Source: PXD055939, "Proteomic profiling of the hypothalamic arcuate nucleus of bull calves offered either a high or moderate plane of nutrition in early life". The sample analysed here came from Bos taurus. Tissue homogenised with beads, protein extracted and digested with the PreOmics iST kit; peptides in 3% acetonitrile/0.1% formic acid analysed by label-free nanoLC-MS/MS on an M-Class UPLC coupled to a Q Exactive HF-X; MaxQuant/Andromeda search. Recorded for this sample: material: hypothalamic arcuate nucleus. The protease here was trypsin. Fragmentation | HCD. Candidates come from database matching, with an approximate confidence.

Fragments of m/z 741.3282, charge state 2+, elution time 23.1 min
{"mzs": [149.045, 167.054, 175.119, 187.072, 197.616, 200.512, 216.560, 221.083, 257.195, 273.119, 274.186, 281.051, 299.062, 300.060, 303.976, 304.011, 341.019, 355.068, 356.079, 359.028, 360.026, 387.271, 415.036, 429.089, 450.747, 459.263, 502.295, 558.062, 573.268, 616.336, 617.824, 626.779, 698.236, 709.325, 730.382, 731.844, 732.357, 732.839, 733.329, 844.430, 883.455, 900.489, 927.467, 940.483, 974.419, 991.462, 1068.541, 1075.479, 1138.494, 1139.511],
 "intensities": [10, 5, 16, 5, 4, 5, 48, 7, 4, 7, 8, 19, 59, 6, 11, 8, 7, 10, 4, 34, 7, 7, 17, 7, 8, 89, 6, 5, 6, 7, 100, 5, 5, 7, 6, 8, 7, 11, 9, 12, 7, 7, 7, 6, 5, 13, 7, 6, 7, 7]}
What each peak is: y1+ (175.119), b3+ (273.119), y2+ (274.186), y3+ (387.271), y4+ (502.295), y5+ (616.336), precursor-CH4SO++ (709.325), y6+ (730.382), y7+ (844.430), y8-CH4SO+ (927.467), y8+ (991.462), y9+ (1138.494)
Matches: {"ASNAM(ox)M(ox)NNNDLVR": "90%"}
Modified residues: oxidation on M5 and oxidation on M6 | Precursor error: +1.3 ppm | Matched intensity: 15% | Backbone bonds with an ion: 10 of 12 | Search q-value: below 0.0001 | Species: Bos taurus | Neutral mass: 1480.642 Da | Order not fixed by the main ion series: A1-N3